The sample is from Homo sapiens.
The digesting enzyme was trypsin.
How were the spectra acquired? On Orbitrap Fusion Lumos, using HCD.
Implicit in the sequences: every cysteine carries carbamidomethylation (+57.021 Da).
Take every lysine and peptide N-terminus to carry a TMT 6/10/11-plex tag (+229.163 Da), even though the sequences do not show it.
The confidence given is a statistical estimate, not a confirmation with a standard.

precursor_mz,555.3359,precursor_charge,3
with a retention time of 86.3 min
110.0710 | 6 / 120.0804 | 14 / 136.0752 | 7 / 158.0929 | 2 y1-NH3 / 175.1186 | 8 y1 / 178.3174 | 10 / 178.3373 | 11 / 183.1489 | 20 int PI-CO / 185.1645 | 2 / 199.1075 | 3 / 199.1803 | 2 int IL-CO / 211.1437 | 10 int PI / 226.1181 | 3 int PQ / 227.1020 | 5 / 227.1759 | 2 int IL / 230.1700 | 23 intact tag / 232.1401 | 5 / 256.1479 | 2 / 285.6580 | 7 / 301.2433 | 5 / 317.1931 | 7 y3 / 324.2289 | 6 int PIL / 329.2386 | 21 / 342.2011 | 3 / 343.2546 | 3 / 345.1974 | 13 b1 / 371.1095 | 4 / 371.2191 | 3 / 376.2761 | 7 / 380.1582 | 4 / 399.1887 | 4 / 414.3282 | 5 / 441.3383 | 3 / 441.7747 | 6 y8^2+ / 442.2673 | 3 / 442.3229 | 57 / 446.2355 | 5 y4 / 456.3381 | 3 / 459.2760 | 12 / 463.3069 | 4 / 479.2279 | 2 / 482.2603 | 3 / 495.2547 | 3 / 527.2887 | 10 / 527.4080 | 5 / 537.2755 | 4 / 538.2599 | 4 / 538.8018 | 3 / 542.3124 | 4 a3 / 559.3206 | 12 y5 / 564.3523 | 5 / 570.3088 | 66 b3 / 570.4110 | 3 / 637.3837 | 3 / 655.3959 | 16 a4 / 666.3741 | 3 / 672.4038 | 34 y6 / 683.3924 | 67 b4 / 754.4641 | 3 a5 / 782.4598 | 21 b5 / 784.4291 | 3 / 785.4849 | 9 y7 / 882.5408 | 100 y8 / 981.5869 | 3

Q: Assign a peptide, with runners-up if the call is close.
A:
- DPQLVPILIEAAR [very high]

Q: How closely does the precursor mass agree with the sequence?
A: The computed m/z is 555.3363; the error is therefore -0.8 ppm.

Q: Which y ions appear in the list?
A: y1, y3, y4, y5, y6, y7 and y8.

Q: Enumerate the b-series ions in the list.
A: b1, b3, b4 and b5.

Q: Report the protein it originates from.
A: Sterol-4-alpha-carboxylate 3-dehydrogenase, decarboxylating (NSDHL, Q15738), residues 208 to 220.